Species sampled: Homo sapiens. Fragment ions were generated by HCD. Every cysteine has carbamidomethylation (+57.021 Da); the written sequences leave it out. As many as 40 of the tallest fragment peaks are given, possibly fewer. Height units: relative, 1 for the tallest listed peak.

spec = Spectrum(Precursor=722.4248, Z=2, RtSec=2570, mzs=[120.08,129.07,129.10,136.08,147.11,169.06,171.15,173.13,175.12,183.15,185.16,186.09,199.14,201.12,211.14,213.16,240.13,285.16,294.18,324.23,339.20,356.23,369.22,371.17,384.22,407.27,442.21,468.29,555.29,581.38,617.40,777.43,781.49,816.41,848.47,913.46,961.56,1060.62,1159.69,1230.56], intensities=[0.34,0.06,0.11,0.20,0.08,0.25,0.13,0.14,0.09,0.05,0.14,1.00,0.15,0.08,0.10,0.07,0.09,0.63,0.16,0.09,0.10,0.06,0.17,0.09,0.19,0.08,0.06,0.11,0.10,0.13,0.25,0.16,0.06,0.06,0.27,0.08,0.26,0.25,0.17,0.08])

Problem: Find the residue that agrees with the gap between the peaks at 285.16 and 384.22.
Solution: Gap of 99.06 observed, consistent with residue mass 99.07 for valine (V).

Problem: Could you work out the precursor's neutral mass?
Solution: 1442.835 Da, obtained as 2 × (m/z − 1.00728).

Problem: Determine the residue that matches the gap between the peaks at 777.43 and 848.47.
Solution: Peak-to-peak difference 71.04; matches alanine (A), residue mass 71.04.

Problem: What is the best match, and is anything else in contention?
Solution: GQVVVLACPLIFK
Confidence: 0.99

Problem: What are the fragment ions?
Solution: y1 at 147.11 | y2 at 294.18 | y3 at 407.27 | y5 at 617.40 | y6 at 777.43 | y7 at 848.47 | y8 at 961.56 | y9 at 1060.62 | y10 at 1159.69 | b2 at 186.09 | b3 at 285.16 | b4 at 384.22 | y1-18 at 129.10 | b2-17 at 169.06 | a4 at 356.23 | internal-VV-28 at 171.15 | internal-PL-28 at 183.15 | internal-VL-28 at 185.16 | internal-VV at 199.14 | internal-PL at 211.14 | internal-VL at 213.16 | internal-PLI at 324.23 | internal-CPL at 371.17 | internal-LACP at 442.21 | imm(F) at 120.08

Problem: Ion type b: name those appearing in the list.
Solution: b2, b3 and b4.

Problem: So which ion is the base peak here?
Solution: m/z 186.09 is assigned as b2, that is, the first 2 residues (GQ), charge 1+.

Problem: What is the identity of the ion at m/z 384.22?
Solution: m/z 384.22 is due to b4, that is, the first 4 residues (GQVV), charge 1+.

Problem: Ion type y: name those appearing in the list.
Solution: y1, y2, y3, y5, y6, y7, y8, y9 and y10.